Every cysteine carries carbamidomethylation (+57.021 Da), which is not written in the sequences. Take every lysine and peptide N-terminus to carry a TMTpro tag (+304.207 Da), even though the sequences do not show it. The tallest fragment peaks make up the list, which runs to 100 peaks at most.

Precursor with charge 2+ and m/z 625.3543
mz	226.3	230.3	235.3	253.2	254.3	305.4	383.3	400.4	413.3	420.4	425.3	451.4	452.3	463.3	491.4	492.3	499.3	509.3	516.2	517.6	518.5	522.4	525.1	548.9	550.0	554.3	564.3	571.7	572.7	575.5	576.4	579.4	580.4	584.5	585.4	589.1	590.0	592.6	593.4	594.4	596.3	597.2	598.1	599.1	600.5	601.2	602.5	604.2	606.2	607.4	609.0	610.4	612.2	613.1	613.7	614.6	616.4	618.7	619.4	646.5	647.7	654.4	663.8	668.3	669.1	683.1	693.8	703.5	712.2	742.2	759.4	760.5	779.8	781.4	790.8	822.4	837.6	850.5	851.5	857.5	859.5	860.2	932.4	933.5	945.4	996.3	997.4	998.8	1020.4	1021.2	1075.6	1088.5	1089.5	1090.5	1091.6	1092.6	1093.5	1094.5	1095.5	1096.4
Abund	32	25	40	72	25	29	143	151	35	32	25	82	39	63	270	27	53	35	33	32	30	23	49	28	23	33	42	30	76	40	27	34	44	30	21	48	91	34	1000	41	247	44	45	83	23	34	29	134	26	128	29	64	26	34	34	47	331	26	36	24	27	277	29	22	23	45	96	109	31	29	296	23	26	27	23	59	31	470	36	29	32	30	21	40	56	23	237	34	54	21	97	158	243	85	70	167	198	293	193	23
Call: WYPVPQR
Confidence in the match: 95%
Other contenders: none in contention
Elemental formula: C54[13C]7H89N13[15N]2O13
Precursor mass error: +0.1 ppm
Backbone bonds with an ion: 5 of 6
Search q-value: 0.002
Fragment annotation:
ion	m/z
y_3-17	383.3
y_3	400.4
a_1	463.3
b_1	491.4
b_1 isotope	492.3
y_4	499.3
y_5-17	579.4
y_5	596.3
y_5 isotope	597.2
parent-18(2+)	616.4
b_2	654.4
y_6	759.4
y_6 isotope	760.5
b_4	850.5
b_4 isotope	851.5
b_6	1075.6

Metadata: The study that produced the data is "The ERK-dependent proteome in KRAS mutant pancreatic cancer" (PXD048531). The specimen is from Homo sapiens. The sample: material: cultured cells; health: pancreatic ductal adenocarcinoma (KRAS mutant); extract: total peptides (global proteome); multiplexed conditions: SCH772984 1 uM vs vehicle (DMSO), 1 h and 24 h; fraction: 16. Enzyme used for proteolysis: trypsin. Instrument used: Orbitrap Fusion Lumos. Fragmentation used: CID. The fragment scans are low resolution (about ±0.5 m/z).